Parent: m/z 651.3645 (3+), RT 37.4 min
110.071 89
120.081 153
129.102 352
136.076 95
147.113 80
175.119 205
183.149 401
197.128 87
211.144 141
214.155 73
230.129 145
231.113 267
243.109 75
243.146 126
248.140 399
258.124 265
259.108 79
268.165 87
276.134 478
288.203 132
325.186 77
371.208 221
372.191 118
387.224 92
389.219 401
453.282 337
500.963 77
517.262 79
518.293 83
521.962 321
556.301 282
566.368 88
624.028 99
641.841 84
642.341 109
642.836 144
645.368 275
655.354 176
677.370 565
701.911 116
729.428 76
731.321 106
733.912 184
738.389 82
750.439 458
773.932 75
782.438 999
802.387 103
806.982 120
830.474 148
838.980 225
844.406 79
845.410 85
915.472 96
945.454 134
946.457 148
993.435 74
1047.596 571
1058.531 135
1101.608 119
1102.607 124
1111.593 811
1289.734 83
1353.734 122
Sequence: QFLPIGGKPVLM[Oxidation]HTIER
Estimated probability: 0.99
Chemical formula: C89H146N24O23S; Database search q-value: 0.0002; Measured neutral mass: 1951.072 Da; Order not shown by the fragments: Q1-F2, G6-K8, P9-V10, T14-E16
Identified fragments: 110.07 (H immonium) | 120.08 (F immonium) | 175.12 (y1) | 183.15 (internal-LP-CO) | 197.13 (internal-PV) | 211.14 (internal-LP) | 243.15 (internal-GGK) | 248.14 (a2) | 258.12 (b2-H2O) | 259.11 (b2-NH3) | 268.17 (internal-PIG) | 276.13 (b2) | 325.19 (internal-PIGG) | 371.21 (b3-H2O) | 372.19 (b3-NH3) | 389.22 (b3) | 453.28 (internal-PIGGK) | 518.29 (y4) | 521.96 (y14(3+)) | 556.30 (y9(2+)) | 645.37 (p-H2O(3+)) | 655.35 (y5) | 677.37 (y12(2+)) | 701.91 (y13-CH4SO(2+)) | 733.91 (y13(2+)) | 738.39 (y6-CH4SO) | 750.44 (y14-CH4SO(2+)) | 773.93 (y14-NH3(2+)) | 782.44 (y14(2+)) | 802.39 (y6) | 806.98 (y15-CH4SO(2+)) | 830.47 (y15-NH3(2+)) | 838.98 (y15(2+)) | 915.47 (y7) | 1047.60 (y9-CH4SO) | 1111.59 (y9) | 1289.73 (y12-CH4SO) | 1353.73 (y12)

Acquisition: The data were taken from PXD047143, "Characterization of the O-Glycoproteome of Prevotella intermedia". Biological source: Prevotella intermedia ATCC 25611 = DSM 20706. Sample details: strain: ATCC 25611. Protease used: trypsin. The instrument in this experiment was Orbitrap Fusion Lumos; ions were fragmented by HCD.